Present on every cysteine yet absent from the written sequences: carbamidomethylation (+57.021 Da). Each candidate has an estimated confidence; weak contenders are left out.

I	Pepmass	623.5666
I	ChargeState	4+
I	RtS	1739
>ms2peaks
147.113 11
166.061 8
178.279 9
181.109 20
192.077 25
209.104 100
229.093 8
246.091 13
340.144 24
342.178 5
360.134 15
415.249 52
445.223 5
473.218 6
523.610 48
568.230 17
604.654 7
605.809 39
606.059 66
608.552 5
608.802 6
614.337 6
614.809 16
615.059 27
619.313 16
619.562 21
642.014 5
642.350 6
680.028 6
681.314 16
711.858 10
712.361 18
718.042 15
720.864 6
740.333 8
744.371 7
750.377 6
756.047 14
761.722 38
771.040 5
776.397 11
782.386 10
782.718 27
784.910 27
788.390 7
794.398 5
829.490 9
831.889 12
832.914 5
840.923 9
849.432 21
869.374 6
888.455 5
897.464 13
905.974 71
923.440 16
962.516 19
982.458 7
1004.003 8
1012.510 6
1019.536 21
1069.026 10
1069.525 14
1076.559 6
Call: AHMNNIIEPRGEQGDGLRELNK
Posterior probability: 0.90
Calculated mass: 2490.2398 Da
Neutral mass: 2490.237 Da
Stretches of unproven order: P9-D15, G16-L20
Annotation: y1 (147.113), a2 (181.109), b2 (209.104), internal NN (229.093), internal MN (246.091), b3 (340.144), internal NNI (342.178), internal MNN (360.134), y7++ (415.249), internal MNNI (473.218), y14+++ (523.610), b5 (568.230), y21++++ (605.809), y21++++ isotope (606.059), b11-NH3++ (608.802), precursor-NH3++++ (619.313), precursor-NH3++++ isotope (619.562), y17+++ (642.014), y17+++ isotope (642.350), y18+++ (680.028), b6 (681.314), y19+++ (718.042), b20+++ (744.371), y20+++ (761.722), b21+++ (782.386), b21+++ isotope (782.718), y14++ (784.910), b7 (794.398), y7 (829.490), b15++ (831.889), y15-NH3++ (840.923), y15++ (849.432), y16-NH3++ (897.464), y16++ (905.974), b8 (923.440), y17++ (962.516), y18++ (1019.536), y19++ (1076.559)

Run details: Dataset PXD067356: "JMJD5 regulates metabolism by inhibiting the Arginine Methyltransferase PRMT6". Organisms in this study: Homo sapiens and Mus musculus. Sample conditions: genotype: JMJD5 wild type. The proteins were cleaved with trypsin. Setup: Orbitrap Fusion Lumos, HCD.